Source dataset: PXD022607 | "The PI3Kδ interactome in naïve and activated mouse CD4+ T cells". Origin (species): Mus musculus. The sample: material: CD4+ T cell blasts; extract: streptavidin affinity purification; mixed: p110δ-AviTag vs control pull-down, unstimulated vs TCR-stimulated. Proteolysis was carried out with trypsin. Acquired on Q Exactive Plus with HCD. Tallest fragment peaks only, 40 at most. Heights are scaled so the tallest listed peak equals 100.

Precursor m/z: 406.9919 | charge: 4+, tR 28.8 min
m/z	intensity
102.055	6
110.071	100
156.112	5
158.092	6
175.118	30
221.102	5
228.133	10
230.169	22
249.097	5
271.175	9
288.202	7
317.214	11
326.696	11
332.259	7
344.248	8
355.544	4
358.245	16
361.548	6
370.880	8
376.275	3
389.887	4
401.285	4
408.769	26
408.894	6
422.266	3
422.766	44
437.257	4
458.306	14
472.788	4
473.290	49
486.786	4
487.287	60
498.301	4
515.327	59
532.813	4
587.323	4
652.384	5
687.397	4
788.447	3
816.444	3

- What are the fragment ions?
  175.118 = y1 +R, 288.202 = y2 +I, 401.285 = y3 +L, 458.306 = y4 +G, 515.327 = y5 +G, 652.384 = y6 +H, 326.696 = y6++, 358.245 = b3++ +[TMT6plex]-GAK[TMT6plex], 422.766 = b4++ +E, 487.287 = b5++ +E, 370.880 = b6+++ +H, 389.887 = b7+++ +G, 408.894 = b8+++ +G, 158.092 = y1-NH3, 271.175 = y2-NH3, 498.301 = y5-NH3, 228.133 = internal-GGL, 102.055 = imm E, 110.071 = imm H, 230.169 = intact tag

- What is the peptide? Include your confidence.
  [TMT6plex]-GAK[TMT6plex]EEHGGLIR (very high)

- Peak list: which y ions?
  y1, y2, y3, y4, y5 and y6.

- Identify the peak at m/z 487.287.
  The ion b5++ accounts for m/z 487.287: the first 5 residues (GAKEE), charge 2+.